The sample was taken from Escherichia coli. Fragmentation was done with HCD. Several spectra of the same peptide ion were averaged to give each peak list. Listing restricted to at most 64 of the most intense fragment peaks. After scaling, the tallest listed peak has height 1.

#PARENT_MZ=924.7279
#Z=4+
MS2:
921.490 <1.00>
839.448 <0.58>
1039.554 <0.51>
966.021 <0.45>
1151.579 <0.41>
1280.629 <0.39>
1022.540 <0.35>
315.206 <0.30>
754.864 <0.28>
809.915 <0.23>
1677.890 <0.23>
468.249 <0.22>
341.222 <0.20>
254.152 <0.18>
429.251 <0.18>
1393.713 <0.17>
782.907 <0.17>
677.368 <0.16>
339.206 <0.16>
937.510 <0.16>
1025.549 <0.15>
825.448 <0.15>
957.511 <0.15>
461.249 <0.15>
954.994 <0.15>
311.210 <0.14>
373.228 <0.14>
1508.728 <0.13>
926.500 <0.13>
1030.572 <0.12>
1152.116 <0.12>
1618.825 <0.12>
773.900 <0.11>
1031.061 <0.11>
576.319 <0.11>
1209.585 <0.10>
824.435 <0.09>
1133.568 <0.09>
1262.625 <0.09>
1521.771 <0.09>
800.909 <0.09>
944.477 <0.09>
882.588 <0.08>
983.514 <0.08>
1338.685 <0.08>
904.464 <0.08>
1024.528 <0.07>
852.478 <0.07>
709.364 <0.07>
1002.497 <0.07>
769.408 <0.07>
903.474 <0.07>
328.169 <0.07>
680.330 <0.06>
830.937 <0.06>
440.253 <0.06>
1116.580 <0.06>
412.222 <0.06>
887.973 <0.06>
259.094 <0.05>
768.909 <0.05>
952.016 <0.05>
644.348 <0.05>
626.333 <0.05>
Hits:
#1 NLLKGQYFTHQSFLPVGFPGALEETPFTFNPAK | 0.99
Elemental formula: C176H255N41O47
Calculated mass: 3694.8824 Da
Intensity explained: 75%
Bonds covered: 19 of 32
Fragment assignments: 921.490 -> y8, 839.448 -> b14++, 1039.554 -> b18++, 966.021 -> b17++, 1151.579 -> y10, 1280.629 -> y11, 1022.540 -> y9, 315.206 -> y3, 809.915 -> y15++, 1677.890 -> b14, 468.249 -> PGALE internal, 341.222 -> b3, 254.152 -> PVG internal, 429.251 -> y4, 1393.713 -> y12, 782.907 -> b13++, 677.368 -> y6, 339.206 -> PGAL internal, 937.510 -> b16++, 957.511 -> b17-NH3++, 461.249 -> y8++, 1152.116 -> b21++, 1618.825 -> y15, 773.900 -> b13-H2O++, 576.319 -> y5, 824.435 -> y7, 1133.568 -> y10-H2O, 1262.625 -> y11-H2O, 1521.771 -> y14, 800.909 -> y15-H2O++, 904.464 -> y8-NH3, 709.364 -> b12++, 903.474 -> y8-H2O, 830.937 -> b14-NH3++, 412.222 -> y4-NH3, 887.973 -> b15++, 259.094 -> EE internal, 644.348 -> b17+++